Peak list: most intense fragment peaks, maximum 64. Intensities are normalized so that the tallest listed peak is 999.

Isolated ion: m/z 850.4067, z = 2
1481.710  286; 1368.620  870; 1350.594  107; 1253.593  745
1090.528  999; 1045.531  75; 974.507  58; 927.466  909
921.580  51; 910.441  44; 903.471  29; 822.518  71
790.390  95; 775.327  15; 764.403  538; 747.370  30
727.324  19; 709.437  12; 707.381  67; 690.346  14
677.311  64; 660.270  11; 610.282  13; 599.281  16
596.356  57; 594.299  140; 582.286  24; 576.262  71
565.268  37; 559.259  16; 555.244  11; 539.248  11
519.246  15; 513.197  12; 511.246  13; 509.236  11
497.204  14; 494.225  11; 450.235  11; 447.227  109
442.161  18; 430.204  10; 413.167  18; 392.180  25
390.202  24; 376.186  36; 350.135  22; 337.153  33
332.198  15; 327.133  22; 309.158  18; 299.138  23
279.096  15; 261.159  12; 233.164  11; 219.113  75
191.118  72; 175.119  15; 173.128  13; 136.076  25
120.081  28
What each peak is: y1 = 175.119; y5 = 594.299; y6 = 707.381; y7 = 764.403; y8 = 927.466; y9 = 1090.528; y11 = 1368.620; y12 = 1481.710; b2 = 219.113; b3 = 332.198; b4 = 447.227; b5 = 610.282; b10 = 1253.593; y4-NH3 = 430.204; y7-NH3 = 747.370; y8-NH3 = 910.441; y11-H2O = 1350.594; a2 = 191.118; internal FL-CO = 233.164; internal FL = 261.159; internal DY = 279.096; internal YY-CO = 299.138; internal YY = 327.133; internal FLD = 376.186; internal LDY = 392.180; internal DYY = 442.161; internal FLDY = 539.248; internal LDYY = 555.244; immonium F = 120.081; immonium Y = 136.076
Candidate peptides: {"AFLDYYYGLFGTNR": 0.99}
Formula: C82H110N18O22; Theoretical neutral mass: 1698.8042 Da; Intensity explained: 85%; Protein: NTF2-related export protein (PPAR00522_LOCUS16793, A0A7S0V9N3); Position in protein: 19-32; Stretches of unproven order: A1-F2, G11-N13

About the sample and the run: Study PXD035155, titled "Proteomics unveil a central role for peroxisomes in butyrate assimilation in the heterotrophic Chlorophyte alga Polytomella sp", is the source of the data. Material from Polytomella sp. SAG 198.80 was analysed. Experimental condition: strain: SAG 198.80; material: cells; medium: HBP medium with butyrate (1 gC/L); time: exponential growth phase. The digest was prepared with trypsin. The mass spectrometer used for acquisition was Q Exactive HF.